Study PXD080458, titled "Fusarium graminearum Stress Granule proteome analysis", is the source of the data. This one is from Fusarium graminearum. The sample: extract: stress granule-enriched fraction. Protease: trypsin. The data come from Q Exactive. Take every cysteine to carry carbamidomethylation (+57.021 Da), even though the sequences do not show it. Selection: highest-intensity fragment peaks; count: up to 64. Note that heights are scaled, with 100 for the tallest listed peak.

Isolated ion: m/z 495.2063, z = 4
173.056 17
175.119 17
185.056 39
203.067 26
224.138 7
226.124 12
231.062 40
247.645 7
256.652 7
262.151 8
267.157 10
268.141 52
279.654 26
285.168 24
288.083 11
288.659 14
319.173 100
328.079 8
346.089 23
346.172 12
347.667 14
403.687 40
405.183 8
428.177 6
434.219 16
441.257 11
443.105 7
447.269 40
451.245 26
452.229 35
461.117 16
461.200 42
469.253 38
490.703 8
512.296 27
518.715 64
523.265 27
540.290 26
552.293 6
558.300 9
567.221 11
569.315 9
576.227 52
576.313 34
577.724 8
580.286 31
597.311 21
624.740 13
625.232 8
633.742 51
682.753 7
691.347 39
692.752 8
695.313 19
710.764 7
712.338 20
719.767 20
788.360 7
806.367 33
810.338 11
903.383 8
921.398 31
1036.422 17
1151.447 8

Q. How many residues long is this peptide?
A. 18 residues.

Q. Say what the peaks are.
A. {"internal GD": 173.056, "y1": 175.119, "internal DD-CO": 203.067, "y4²⁺": 224.138, "b4-H2O²⁺": 226.124, "internal DD": 231.062, "y2": 262.151, "b2-H2O": 267.157, "b2-NH3": 268.141, "y5-H2O²⁺": 279.654, "b2": 285.168, "internal GDD": 288.083, "y5²⁺": 288.659, "y3": 319.173, "internal DDD": 346.089, "y6²⁺": 346.172, "b7-H2O²⁺": 347.667, "y7²⁺": 403.687, "b8-H2O²⁺": 405.183, "internal PSAGD": 428.177, "a4": 441.257, "y4": 447.269, "b4-H2O": 451.245, "b4-NH3": 452.229, "internal DDDD": 461.117, "y8²⁺": 461.200, "b4": 469.253, "prec-H2O⁴⁺": 490.703, "a5": 512.296, "y9²⁺": 518.715, "b5-NH3": 523.265, "b5": 540.290, "y5-H2O": 558.300, "y10-H2O²⁺": 567.221, "a6": 569.315, "y10²⁺": 576.227, "y5": 576.313, "b11-H2O²⁺": 577.724, "b6-NH3": 580.286, "b6": 597.311, "y11-H2O²⁺": 624.740, "y11-NH3²⁺": 625.232, "y11²⁺": 633.742, "b13-H2O²⁺": 692.752, "b7-NH3": 695.313, "y13-H2O²⁺": 710.764, "b7": 712.338, "y13²⁺": 719.767, "y7-H2O": 788.360, "y7": 806.367, "b8-NH3": 810.338, "y8-H2O": 903.383, "y8": 921.398, "y9": 1036.422, "y10": 1151.447}

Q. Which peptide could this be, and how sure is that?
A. QRPSAGDDDDDDDEKGSR, probability 0.99